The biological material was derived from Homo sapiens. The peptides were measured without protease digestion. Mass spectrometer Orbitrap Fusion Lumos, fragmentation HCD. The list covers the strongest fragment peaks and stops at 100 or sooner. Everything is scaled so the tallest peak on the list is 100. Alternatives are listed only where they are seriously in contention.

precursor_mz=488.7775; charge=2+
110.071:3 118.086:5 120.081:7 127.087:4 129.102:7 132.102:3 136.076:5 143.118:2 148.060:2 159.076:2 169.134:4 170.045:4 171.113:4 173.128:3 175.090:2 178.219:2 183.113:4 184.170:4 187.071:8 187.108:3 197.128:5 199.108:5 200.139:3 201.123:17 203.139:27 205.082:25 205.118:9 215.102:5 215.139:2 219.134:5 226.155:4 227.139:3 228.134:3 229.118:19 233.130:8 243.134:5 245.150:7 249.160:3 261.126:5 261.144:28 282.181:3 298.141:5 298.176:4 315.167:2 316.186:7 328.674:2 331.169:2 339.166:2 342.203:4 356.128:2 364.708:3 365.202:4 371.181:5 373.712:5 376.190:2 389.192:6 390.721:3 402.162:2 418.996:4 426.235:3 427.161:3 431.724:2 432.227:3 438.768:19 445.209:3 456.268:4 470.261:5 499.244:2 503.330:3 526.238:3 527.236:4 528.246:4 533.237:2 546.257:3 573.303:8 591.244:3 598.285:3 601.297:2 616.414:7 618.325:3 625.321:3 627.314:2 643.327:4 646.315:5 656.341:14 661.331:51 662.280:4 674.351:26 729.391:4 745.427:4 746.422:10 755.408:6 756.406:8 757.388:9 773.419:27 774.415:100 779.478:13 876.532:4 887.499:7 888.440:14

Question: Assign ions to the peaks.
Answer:
- y2, 203.139
- b2, 226.155
- b6, 661.331
- b6++, 331.169
- b7, 774.415
- b8, 887.499
- y5-NH3, 470.261
- b7-H2O, 756.406
- b7-NH3, 757.388
- a7, 746.422
- internal PYTNG, 533.237
- internal PYTNGI, 646.315
- immonium Y, 136.076

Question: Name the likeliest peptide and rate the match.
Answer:
  KPYTNGIIA (good, 85%)
Probable second peptide in the scan: VPYLSRKL, 2+, precursor 488.30. Ions: y1 132.102, b2 197.128, y4 503.330, y5 616.414, y6 779.478, y7 876.532